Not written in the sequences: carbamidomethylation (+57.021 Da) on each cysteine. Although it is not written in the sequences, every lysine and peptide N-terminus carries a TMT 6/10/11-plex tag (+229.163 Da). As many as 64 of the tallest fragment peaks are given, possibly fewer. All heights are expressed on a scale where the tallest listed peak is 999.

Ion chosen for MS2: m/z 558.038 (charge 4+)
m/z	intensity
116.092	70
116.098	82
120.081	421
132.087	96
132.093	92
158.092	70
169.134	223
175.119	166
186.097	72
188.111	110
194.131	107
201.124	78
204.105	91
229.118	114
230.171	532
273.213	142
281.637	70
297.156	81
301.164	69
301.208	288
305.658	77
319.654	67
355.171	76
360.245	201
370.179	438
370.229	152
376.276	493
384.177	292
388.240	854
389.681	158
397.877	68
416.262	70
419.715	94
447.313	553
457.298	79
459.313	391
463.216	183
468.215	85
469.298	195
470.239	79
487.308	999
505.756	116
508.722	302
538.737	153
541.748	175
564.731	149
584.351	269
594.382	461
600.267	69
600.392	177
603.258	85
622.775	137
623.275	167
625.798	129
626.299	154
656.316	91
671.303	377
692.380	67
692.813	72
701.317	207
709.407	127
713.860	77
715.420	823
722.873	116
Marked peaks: 120.08 imm(F), 158.09 y1-NH3, 175.12 y1, 201.12 LD-CO internal, 229.12 LD internal, 230.17 whole tag, 273.21 a1, 297.16 PAQ internal, 301.21 b1, 360.25 a2, 370.23 b2-H2O, 388.24 b2, 416.26 y3, 459.31 a3, 469.30 b3-H2O, 487.31 b3, 584.35 y5, 600.39 b4, 603.26 y9²⁺, 701.32 y11²⁺, 715.42 b5
Possible sequences:
1. ASVLDLPVEFCFPAQLR plus a calcium ion in place of two protons (+37.947 Da), site not determined: 90%
Observed mass: 2228.123 Da

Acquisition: This one is from Mus musculus. Digestion: trypsin. These are HCD spectra acquired on Q Exactive.